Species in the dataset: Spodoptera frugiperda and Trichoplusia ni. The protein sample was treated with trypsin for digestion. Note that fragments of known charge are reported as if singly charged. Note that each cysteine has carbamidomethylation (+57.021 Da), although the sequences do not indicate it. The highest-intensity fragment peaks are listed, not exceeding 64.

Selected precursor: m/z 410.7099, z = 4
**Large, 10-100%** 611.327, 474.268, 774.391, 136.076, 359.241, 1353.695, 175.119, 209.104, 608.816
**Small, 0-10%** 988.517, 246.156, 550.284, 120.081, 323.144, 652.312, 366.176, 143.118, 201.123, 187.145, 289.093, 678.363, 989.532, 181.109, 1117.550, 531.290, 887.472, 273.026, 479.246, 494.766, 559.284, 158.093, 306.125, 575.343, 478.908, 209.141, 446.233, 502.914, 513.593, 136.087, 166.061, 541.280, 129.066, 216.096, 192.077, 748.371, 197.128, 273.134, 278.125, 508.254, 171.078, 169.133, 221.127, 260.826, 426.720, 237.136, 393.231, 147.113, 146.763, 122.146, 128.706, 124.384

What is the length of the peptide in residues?
14 amino acid residues.

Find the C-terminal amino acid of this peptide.
R, arginine.

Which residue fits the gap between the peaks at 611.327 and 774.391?
Observed difference: 163.064. Matching residue: tyrosine (Y). Residue mass: 163.063.

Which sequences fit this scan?
TNAHVETLYHDIAR
Est. probability: 99%

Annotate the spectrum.
136.076 [immonium Y], 158.093 [y1-17], 175.119 [y1], 181.109 [int(AH-28)], 209.104 [int(AH)], 209.141 [int(HV-28)], 216.096 [b2], 237.136 [int(HV)], 246.156 [y2], 323.144 [int(NAH)], 359.241 [y3], 366.176 [int(HVE)], 474.268 [y4], 494.766 [y8^2], 513.593 [y13^3], 550.284 [y9-18^2], 559.284 [y9^2], 608.816 [y10^2], 611.327 [y5], 652.312 [b6], 774.391 [y6], 887.472 [y7], 988.517 [y8], 1117.550 [y9], 1353.695 [y11]

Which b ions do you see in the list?
b2 and b6.

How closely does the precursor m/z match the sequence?
m/z calculated: 410.7101. Resulting error: -0.6 ppm.